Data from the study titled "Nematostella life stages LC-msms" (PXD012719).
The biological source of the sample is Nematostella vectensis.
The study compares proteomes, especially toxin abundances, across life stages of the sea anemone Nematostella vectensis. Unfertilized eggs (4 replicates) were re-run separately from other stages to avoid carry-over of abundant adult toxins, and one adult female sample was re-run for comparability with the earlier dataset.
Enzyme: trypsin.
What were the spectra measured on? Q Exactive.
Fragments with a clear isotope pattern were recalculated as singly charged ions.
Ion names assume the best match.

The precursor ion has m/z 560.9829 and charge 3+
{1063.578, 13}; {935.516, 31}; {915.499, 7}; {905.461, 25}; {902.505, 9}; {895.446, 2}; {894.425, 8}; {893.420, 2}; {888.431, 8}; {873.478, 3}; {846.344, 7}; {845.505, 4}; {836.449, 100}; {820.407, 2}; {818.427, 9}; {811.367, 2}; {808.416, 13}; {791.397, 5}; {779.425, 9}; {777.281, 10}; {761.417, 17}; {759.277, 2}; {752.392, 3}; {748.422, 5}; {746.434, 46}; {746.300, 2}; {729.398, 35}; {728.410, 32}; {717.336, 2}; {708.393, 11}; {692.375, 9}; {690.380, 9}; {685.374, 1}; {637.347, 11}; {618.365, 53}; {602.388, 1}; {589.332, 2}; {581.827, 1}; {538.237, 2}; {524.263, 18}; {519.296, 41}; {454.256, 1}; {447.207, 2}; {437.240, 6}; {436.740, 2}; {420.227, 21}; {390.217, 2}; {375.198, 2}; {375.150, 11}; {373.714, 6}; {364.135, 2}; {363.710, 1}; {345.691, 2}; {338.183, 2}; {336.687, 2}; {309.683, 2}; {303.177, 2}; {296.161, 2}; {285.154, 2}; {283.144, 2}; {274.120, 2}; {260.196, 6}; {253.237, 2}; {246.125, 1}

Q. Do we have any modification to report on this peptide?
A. Yes. To be listed: carbamidomethylation on C14.

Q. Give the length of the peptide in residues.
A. The peptide is 16 residues long.

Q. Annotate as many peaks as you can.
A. 260.196 -> y2 +LK | 420.227 -> y3 +C(+57.02) | 519.296 -> y4 +V | 618.365 -> y5 +V | 309.683 -> y5++ | 746.434 -> y6 +Q | 373.714 -> y6++ | 845.505 -> y7 +V | 902.505 -> y8 +G | 685.374 -> y13++ | 708.393 -> b7 | 779.425 -> b8 +A | 836.449 -> b9 +G | 935.516 -> b10 +V | 1063.578 -> b11 +Q | 729.398 -> y6-NH3 | 589.332 -> b6-H2O | 690.380 -> b7-H2O | 761.417 -> b8-H2O | 818.427 -> b9-H2O | 246.125 -> int. C(+57.02)L-CO | 274.120 -> int. C(+57.02)L | 285.154 -> int. GVQ | 296.161 -> int. PTP

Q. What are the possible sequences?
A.
1) IPTPPTTAGVQVVC(+57.02)LK 99%

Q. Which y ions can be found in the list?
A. y2, y3, y4, y5, y6, y7, y8 and y13.

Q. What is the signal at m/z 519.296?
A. The ion y4 gives the peak at m/z 519.296; it corresponds to the last 4 residues (VCLK), charge 1+.

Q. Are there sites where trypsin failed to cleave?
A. Zero.

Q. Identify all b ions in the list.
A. b7, b8, b9, b10 and b11.